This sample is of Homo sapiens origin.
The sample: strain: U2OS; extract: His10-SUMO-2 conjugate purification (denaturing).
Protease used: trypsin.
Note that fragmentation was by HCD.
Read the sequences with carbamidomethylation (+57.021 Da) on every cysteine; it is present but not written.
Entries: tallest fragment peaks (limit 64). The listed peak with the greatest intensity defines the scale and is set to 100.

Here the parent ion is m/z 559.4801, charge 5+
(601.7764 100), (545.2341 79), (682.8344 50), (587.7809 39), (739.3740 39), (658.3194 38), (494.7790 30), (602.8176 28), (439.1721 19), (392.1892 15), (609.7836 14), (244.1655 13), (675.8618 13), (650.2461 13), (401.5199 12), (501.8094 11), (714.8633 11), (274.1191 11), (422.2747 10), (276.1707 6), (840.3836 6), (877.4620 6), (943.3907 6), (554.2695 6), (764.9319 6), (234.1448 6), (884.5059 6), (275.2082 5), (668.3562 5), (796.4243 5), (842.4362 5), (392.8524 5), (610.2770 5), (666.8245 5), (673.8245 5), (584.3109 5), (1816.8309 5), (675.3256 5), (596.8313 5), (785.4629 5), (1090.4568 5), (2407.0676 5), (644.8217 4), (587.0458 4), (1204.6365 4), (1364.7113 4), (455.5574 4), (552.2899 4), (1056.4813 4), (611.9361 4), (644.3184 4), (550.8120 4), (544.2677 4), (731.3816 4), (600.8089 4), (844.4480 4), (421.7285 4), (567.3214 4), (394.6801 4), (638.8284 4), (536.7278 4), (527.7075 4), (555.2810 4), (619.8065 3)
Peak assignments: {"275.2082": "y2", "422.2747": "y3", "494.7790": "y7²⁺", "552.2899": "y8²⁺", "1204.6365": "y9", "602.8176": "y9²⁺", "682.8344": "y10²⁺", "455.5574": "y10³⁺", "739.3740": "y11²⁺", "439.1721": "b3", "545.2341": "b9²⁺", "601.7764": "b10²⁺", "401.5199": "b10³⁺", "658.3194": "b11²⁺", "714.8633": "b12²⁺", "673.8245": "y10-H2O²⁺", "274.1191": "a2", "276.1707": "internal FK"}
Interpretation: DWHHGGRENILLCTDCRIHFKK with an M+1 precursor (90%)
Modifications: only the fixed ones; Chemical formula: C121H186N40O33S2; From protein: Arginine-glutamic acid dipeptide repeats protein (RERE, Q9P2R6); Species: Homo sapiens; Order not fixed by the main ion series: D1-H3, H4-N9, C16-H19